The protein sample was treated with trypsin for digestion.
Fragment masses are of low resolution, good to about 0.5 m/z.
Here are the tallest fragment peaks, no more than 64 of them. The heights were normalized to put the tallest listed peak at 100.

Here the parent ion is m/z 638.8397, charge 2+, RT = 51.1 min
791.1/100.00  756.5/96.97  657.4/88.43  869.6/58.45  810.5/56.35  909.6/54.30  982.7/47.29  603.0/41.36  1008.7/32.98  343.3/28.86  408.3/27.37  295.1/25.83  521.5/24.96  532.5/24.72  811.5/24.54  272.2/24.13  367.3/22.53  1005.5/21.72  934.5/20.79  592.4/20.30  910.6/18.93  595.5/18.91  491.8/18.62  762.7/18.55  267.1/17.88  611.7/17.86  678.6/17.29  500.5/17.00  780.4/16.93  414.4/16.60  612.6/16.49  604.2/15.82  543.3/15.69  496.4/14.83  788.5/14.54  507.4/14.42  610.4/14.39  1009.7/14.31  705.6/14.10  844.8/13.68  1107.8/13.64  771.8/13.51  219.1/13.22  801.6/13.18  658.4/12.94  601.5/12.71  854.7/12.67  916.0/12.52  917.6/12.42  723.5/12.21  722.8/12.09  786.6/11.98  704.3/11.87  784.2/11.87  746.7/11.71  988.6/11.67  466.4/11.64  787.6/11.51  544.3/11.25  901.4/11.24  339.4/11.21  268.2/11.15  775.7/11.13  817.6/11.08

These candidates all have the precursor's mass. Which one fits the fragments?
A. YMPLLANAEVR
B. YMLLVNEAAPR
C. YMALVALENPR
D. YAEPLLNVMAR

Answer: B (YMLLVNEAAPR). Matching b and y ions: 3 for A, 14 for B, 6 for C and 3 for D.

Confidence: 99%
What each peak is: 272.2 [y2]; 343.3 [y3]; 414.4 [y4]; 543.3 [y5]; 657.4 [y6]; 756.5 [y7]; 869.6 [y8]; 982.7 [y9]; 295.1 [b2]; 408.3 [b3]; 521.5 [b4]; 934.5 [b8]; 1005.5 [b9]; 917.6 [b8-NH3]; 988.6 [b9-NH3]; 267.1 [a2]; 592.4 [a5]; 658.4 [y6 M+1]